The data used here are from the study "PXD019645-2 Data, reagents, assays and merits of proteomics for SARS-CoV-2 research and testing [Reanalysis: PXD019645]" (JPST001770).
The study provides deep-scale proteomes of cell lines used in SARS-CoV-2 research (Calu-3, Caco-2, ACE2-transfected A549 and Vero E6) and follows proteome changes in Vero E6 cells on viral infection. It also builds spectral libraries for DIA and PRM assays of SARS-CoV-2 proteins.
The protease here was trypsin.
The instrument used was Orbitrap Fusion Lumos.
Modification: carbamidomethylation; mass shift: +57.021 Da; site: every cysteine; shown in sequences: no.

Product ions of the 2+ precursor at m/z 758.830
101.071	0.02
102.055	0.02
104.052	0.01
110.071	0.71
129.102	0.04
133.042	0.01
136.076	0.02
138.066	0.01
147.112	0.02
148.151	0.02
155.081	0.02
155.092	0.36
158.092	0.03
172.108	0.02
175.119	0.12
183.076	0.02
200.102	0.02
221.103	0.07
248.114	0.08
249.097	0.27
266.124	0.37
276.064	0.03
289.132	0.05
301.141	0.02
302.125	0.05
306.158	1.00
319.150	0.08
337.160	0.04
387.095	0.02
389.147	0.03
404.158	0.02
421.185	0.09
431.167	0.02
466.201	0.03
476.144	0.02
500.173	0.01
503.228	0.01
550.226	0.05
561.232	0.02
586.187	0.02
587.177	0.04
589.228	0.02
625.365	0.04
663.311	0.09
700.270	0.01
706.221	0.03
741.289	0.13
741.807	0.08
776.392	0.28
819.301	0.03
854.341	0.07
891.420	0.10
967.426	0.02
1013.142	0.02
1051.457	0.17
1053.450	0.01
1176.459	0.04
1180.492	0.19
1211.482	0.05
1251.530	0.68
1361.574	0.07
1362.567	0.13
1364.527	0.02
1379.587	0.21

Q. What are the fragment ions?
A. 101.07 [immonium Q] | 102.06 [immonium E] | 104.05 [immonium M] | 110.07 [immonium H] | 133.04 [immonium C(cam)] | 158.09 [y1-NH3] | 172.11 [int. QA-CO] | 175.12 [y1] | 200.10 [int. QA] | 248.11 [b2-H2O] | 249.10 [b2-NH3] | 266.12 [b2] | 276.06 [int. CD] | 289.13 [y2-NH3] | 306.16 [y2] | 319.15 [b3-H2O] | 337.16 [b3] | 389.15 [int. CDL] | 404.16 [y3-NH3] | 421.19 [y3] | 466.20 [b4] | 476.14 [int. AECD] | 550.23 [y4] | 663.31 [y5] | 776.39 [y6] | 854.34 [b7] | 891.42 [y7] | 967.43 [b8] | 1051.46 [y8] | 1180.49 [y9] | 1251.53 [y10] | 1361.57 [y11-H2O] | 1362.57 [y11-NH3] | 1379.59 [y11]

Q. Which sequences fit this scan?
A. HQAECDLLEDMR, 0.99

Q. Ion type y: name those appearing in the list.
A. y1, y2, y3, y4, y5, y6, y7, y8, y9, y10 and y11.